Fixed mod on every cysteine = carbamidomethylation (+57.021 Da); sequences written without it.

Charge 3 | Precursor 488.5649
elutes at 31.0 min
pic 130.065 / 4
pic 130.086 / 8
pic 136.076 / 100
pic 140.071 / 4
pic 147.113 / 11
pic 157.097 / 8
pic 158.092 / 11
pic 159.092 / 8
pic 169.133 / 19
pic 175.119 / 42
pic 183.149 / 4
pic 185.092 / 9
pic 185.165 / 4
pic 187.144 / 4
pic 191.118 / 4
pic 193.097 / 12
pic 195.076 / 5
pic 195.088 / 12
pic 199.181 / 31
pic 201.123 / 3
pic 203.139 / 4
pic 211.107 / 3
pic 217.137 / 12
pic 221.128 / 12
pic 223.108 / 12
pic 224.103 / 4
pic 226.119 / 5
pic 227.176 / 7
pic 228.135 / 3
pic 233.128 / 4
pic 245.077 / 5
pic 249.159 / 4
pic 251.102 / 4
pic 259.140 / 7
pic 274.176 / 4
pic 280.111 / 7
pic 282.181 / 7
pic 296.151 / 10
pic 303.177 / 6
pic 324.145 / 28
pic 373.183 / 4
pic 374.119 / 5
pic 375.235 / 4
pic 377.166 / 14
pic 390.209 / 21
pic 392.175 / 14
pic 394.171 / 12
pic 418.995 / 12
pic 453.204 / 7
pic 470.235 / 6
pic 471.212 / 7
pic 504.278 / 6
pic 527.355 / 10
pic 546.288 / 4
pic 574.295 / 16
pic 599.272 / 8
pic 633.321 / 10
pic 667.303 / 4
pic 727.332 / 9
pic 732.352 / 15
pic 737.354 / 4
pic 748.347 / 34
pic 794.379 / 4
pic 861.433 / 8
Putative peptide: HWFQAGYSPSGAR
Confidence: high, 99%
Error: -0.9 ppm
Intensity explained: 47%
Backbone bonds with an ion: 9 of 12
Residues the ladder does not order: H1-W2, S8-P9, G11-A12
Ions assigned: Y immonium 136.076; y1 175.119; b2 324.145; y4 390.209; y6 574.295; internal YS-28 223.108; y1-17 158.092; a2 296.151; internal SP 185.092; b6 727.332; b4 599.272; W immonium 159.092; internal SP-28 157.097; b3 471.212; b3-18 453.204; y3 303.177; y5-17 470.235; y4-17 373.183; y7 737.354; y8 794.379; internal YS 251.102

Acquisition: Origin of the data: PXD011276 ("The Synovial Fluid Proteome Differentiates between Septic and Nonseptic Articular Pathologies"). Source species: Equus caballus. Sample details: material: synovial fluid; health: healthy; collection: post mortem, abattoir; extract: ProteoMiner low-abundance protein enrichment, on-bead tryptic digest. The protein sample was treated with trypsin for digestion. The data come from Q Exactive.